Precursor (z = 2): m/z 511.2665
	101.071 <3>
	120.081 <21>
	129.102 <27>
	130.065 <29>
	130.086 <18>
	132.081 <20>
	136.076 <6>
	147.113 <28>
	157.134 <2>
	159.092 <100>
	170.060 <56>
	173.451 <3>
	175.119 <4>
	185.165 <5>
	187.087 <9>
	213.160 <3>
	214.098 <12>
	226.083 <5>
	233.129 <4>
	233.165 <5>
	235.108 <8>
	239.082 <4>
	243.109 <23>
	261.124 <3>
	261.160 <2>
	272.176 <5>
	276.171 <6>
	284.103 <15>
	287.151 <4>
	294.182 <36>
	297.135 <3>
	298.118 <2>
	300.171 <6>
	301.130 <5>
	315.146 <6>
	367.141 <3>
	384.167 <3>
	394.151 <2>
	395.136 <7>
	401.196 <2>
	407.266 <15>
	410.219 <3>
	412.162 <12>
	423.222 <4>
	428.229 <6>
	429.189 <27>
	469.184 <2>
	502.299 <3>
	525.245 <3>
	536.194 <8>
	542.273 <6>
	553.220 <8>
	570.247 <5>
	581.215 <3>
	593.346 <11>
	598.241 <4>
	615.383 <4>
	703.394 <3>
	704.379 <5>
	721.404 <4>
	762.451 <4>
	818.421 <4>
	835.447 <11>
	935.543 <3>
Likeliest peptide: WNQWLFK (confident)
Modifications: none; Chemical formula: C52H68N12O10; Monoisotopic mass: 1020.5181 Da; Intensity explained: 63%; Cleavages seen: 6 of 6; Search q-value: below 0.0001; Species: Fusobacterium nucleatum
Ions assigned: 147.113: y1; 294.182: y2; 407.266: y3; 593.346: y4; 721.404: y5; 835.447: y6; 301.130: b2; 429.189: b3; 129.102: y1-H2O; 130.086: y1-NH3; 276.171: y2-H2O; 704.379: y5-NH3; 818.421: y6-NH3; 284.103: b2-NH3; 412.162: b3-NH3; 598.241: b4-NH3; 401.196: a3; 233.165: LF-CO internal; 243.109: NQ internal; 261.160: LF internal; 272.176: WL-CO internal; 287.151: QW-CO internal; 300.171: WL internal; 315.146: QW internal; 428.229: QWL internal; 542.273: NQWL internal; 101.071: imm(Q); 120.081: imm(F); 159.092: imm(W)

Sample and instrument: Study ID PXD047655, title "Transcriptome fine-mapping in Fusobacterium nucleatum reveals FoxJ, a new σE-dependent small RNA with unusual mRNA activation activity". The material is from Fusobacterium nucleatum subsp. nucleatum ATCC 23726. Sample conditions: strain: ATCC 23726; material: cells; genome: NZ_CP028109.1. Proteolysis: trypsin. Fragmentation was carried out by HCD, with Orbitrap Fusion as the instrument.